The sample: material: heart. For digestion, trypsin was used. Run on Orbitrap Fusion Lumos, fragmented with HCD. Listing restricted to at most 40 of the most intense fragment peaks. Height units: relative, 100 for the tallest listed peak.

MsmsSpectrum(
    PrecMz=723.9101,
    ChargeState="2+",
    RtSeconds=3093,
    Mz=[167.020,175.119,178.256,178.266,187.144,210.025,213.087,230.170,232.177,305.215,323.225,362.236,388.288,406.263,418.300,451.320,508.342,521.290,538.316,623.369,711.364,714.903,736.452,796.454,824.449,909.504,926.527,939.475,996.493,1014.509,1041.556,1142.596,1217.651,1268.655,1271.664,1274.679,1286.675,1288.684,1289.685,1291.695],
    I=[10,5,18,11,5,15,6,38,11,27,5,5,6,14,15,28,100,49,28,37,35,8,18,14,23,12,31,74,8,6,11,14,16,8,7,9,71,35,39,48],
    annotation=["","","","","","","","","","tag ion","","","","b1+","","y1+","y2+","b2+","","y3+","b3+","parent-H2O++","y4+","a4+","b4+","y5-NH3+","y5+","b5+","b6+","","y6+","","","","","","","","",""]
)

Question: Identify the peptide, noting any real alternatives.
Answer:
  [TMTpro]-TDW[Trp->Kynurenin]LDGK[TMTpro] (prob. 90%)

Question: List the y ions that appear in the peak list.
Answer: y1, y2, y3, y4, y5 and y6.

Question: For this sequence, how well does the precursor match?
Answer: Expected m/z 723.9078; deviation +3.1 ppm.

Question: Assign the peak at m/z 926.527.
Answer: It is y5+ at m/z 926.527: the last 5 residues (WLDGK), charge 1+.